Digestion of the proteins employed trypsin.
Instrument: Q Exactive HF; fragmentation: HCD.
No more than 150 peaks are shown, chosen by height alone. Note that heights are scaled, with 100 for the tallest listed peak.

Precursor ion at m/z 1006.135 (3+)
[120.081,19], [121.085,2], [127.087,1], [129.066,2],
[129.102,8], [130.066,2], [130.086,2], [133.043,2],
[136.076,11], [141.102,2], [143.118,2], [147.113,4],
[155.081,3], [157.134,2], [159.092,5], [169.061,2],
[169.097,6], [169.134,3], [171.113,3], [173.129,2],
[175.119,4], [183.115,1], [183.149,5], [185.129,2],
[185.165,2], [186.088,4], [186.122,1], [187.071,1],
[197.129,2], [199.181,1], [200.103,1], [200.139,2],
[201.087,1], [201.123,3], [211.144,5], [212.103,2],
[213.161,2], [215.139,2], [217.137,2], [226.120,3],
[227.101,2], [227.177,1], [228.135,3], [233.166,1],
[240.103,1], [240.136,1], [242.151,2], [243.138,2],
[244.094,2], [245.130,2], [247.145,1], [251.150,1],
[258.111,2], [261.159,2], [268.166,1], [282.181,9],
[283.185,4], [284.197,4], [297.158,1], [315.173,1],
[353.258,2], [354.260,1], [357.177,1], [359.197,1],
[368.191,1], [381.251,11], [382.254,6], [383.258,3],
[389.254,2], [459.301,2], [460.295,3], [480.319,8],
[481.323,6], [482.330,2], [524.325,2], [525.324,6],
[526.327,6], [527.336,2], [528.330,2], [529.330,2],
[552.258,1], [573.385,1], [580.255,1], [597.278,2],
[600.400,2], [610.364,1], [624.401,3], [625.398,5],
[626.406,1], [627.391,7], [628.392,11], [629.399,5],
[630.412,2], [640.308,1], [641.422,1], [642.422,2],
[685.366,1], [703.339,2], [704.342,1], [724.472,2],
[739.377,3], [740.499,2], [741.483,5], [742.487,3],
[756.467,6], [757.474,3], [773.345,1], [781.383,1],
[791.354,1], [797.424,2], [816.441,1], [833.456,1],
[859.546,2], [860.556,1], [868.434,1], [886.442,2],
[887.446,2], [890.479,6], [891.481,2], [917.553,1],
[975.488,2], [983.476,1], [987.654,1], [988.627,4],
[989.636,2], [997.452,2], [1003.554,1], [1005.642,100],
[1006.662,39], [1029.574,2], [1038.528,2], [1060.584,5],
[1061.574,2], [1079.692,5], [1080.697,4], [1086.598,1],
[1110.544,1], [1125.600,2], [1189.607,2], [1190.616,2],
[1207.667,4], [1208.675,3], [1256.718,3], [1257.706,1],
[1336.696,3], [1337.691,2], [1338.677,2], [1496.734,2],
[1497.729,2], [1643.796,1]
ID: GQGPAWANSLFEDFC(+57.02)EFGLGMELANKK - strong, 90%
PTMs: carbamidomethylation on C15 | Explained intensity: 18% | Cleavages seen: 13 of 26 | Measured neutral mass: 3015.383 Da
Assigned peaks: {"120.081": "imm. F", "121.085": "imm. F iso1", "129.102": "y1-H2O", "130.086": "y1-NH3", "133.043": "imm. C(cam)", "147.113": "y1", "159.092": "imm. W", "169.061": "b2-NH3", "186.088": "b2", "226.120": "internal GPA", "228.135": "internal GLG", "389.254": "y3", "460.295": "y4", "580.255": "b6-NH3", "597.278": "b6", "816.441": "y7-NH3", "833.456": "y7", "890.479": "y8", "891.481": "y8 iso1", "1003.554": "y9", "1060.584": "y10", "1207.667": "y11", "1208.675": "y11 iso1", "1336.696": "y12", "1337.691": "y12 iso1", "1496.734": "y13", "1497.729": "y13 iso1", "1643.796": "y14"}